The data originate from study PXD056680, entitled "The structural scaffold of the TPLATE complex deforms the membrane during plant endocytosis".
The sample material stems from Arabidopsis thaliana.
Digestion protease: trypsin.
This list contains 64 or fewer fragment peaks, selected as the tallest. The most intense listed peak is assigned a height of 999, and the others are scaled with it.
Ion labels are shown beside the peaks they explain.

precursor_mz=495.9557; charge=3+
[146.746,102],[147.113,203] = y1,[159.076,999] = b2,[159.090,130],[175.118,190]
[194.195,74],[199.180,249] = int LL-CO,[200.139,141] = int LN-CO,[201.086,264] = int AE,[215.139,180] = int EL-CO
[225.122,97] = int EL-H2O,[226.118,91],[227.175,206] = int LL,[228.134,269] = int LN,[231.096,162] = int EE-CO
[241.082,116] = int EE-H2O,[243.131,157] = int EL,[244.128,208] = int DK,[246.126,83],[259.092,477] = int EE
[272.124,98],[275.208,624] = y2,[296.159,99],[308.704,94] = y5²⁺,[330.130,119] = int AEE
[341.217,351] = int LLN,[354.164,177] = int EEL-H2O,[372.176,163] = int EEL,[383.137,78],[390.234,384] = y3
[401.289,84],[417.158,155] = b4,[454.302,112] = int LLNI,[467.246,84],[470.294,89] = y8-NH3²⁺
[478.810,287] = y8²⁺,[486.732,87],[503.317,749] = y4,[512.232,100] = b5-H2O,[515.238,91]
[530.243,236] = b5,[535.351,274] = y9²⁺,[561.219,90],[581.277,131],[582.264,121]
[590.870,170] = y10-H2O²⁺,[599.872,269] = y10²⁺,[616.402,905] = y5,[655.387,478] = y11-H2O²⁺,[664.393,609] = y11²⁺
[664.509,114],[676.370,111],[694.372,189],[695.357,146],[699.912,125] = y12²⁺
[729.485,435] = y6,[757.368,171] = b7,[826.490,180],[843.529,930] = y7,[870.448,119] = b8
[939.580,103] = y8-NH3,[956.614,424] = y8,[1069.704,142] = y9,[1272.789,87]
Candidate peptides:
1. SAEELLNIIIDKK [99%]
Modified residues: none
Precursor error: +0.2 ppm
Matched intensity: 84%
Observed mass: 1484.845 Da